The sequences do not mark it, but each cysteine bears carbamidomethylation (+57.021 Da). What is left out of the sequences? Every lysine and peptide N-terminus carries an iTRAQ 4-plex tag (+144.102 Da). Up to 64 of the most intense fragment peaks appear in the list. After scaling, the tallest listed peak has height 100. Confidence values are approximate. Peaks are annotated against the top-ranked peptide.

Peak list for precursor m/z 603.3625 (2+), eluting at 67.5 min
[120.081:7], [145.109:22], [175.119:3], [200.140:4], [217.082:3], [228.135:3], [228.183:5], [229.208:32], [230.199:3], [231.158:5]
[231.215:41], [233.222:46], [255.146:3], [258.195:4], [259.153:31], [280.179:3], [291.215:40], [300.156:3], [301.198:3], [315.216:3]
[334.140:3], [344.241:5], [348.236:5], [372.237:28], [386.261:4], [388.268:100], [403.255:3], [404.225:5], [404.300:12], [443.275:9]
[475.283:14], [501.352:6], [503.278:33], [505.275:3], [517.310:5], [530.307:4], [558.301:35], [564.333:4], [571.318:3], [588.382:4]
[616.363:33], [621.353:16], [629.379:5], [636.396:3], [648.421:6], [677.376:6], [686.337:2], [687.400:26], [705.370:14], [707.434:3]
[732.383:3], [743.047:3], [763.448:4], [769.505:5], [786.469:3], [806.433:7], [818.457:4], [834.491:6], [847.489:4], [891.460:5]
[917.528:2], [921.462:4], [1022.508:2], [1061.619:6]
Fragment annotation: y1 +K = 291.215, y2 +P = 388.268, y3 +L = 501.352, y4 +F = 648.421, y5 +D = 763.448, y6 +A = 834.491, b1 +N = 259.153, b2 +I = 372.237, b3 +A = 443.275, b4 +D = 558.301, b5 +F = 705.370, b6 +L = 818.457, a1 = 231.158, a2 = 344.241, a4 = 530.307, a5 = 677.376, internal IAD = 300.156, internal ADF = 334.140, imm F = 120.081, whole tag = 145.109
Best candidate: NIADFLPK, 99%
Modified residues: only the fixed ones | Monoisotopic mass: 1204.7059 Da | Explained intensity: 47% | Bonds covered: 7 of 7 | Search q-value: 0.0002 | Observed mass: 1204.710 Da
Further peaks fit a co-eluting peptide: GLGMLAVTDGQGCLK (3+, m/z 603.33): b2 = 315.216, y2 = 404.300, b4 = 503.278, y3 = 564.333, b5 = 616.363, y4 = 621.353, b6 = 687.400, b7 = 786.469, y6 = 806.433, y7 = 921.462, y8 = 1022.508

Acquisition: This one is from Neisseria gonorrhoeae. The study compares the whole-cell proteomes of three extended-spectrum cephalosporin-resistant Neisseria gonorrhoeae clinical isolates with the susceptible reference strain ATCC 49226 to explore resistance mechanisms. All four strains were labelled with iTRAQ 4plex, mixed, and fractionated by high-pH reversed-phase chromatography before low-pH nano-LC-MS/MS. The sample: material: cells; medium: GC agar; time: 20 h growth; extract: whole-cell lysate, tryptic peptides; itraq channels: reference strain ATCC 49226 (114) and three cephalosporin-resistant clinical isolates (115, 116, 117). Protease: trypsin. Mass spectrometer: Q Exactive.